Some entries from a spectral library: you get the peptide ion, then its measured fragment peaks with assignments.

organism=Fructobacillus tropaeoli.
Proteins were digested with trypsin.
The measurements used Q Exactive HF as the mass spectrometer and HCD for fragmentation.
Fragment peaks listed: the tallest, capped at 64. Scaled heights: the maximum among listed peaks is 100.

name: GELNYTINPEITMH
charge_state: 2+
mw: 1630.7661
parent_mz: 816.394
masses: [86.097, 156.077, 228.134, 187.071, 213.289, 388.163, 213.268, 727.345, 136.076, 300.155, 159.076, 287.117, 278.114, 303.743, 341.145, 250.119, 501.250, 110.072, 70.066, 141.066, 369.175, 227.103, 340.186, 213.324, 414.199, 213.248, 72.082, 397.171, 361.150, 305.113, 102.055, 357.178, 441.233, 169.098, 272.160, 454.229, 577.262, 120.081, 183.113, 74.061, 514.229, 423.222, 643.268, 200.140, 265.119, 532.239, 555.276, 212.102, 537.263, 330.145, 318.109, 379.161, 56.050, 275.059, 464.179, 391.196, 329.180, 157.896, 87.056, 154.145, 474.237, 661.289, 447.149, 633.894]
heights: [100, 48, 38, 36, 34, 23, 18, 16, 16, 15, 14, 12, 12, 11, 11, 10, 10, 10, 10, 10, 10, 9, 9, 9, 9, 8, 8, 7, 7, 7, 7, 6, 6, 6, 6, 6, 6, 6, 6, 5, 5, 5, 5, 5, 5, 5, 5, 5, 5, 5, 4, 4, 4, 4, 4, 4, 4, 4, 4, 4, 4, 4, 4, 4]
label: ["Imm-L/I", "y1+", "int LN", "b2+", null, "y3+", null, "y6+", "Imm-Y", "b3+", "a2+", "y2+", "int NY", null, "int NPE", "int NY-CO", "y4+", "Imm-H", "Imm-P", null, null, "int PE", "int PEI", null, "b4+", null, null, "b4-NH3+", "int NYT-H2O", null, "Imm-E", "int ELN", "int PEIT", null, "a3+", "int INPE", "b5+", null, null, "Imm-T", null, null, null, "int LN-CO", "int YT", null, null, "int NP", null, null, null, "int NYT", null, null, null, "int LNY", "int TIN", null, "Imm-N", null, null, "b6-NH3+", null, null]
Certainty: 0.99

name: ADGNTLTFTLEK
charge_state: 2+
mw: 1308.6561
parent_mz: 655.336
masses: [187.071, 86.097, 141.066, 147.113, 159.076, 490.286, 72.081, 276.154, 303.736, 258.144, 389.240, 738.410, 637.364, 87.056, 129.102, 130.086, 84.081, 88.040, 172.071, 244.092, 136.076, 295.102, 110.072, 187.143, 215.140, 70.066, 313.114, 445.245, 84.045, 441.172, 287.099, 509.235, 115.087, 101.071, 249.123, 173.055, 273.118, 414.165, 715.210, 74.061, 229.119, 212.066, 216.097, 459.186, 341.182, 527.247, 358.140, 340.125, 127.050, 370.138, 332.160, 226.083, 413.842, 197.129, 396.156, 442.153, 423.165, 463.257, 102.055, 151.014, 996.088, 198.088, 155.045, 146.499]
heights: [100, 91, 80, 68, 64, 47, 47, 42, 41, 39, 38, 38, 38, 35, 34, 32, 31, 28, 27, 27, 24, 23, 22, 22, 21, 20, 18, 18, 18, 17, 16, 15, 15, 15, 14, 14, 14, 13, 13, 13, 13, 13, 12, 12, 12, 12, 12, 12, 11, 11, 11, 11, 11, 11, 11, 10, 10, 10, 9, 9, 9, 8, 8, 8]
label: ["b2+", "Imm-L/I", null, "y1+", "a2+", "y4+", null, "y2+", null, "y2-H2O+", "y3+", "y6+", "y5+", "Imm-N", "y1-H2O+", "y1-NH3+", "Imm-K-NH3", "Imm-D", "int GN", "b3+", null, null, null, "int TL-CO", "int TL", null, null, null, "Imm-E-H2O", "b5-H2O+", "int DGN", null, null, null, "int TF", "int DG", "int GNT", null, null, "Imm-T", null, null, "a3+", "b5+", null, null, "b4+", "b4-H2O+", null, null, null, "b3-H2O+", null, "int TL-H2O", null, "b5-NH3+", null, "int TLTF", "Imm-E", null, null, null, null, null]
Certainty: 0.99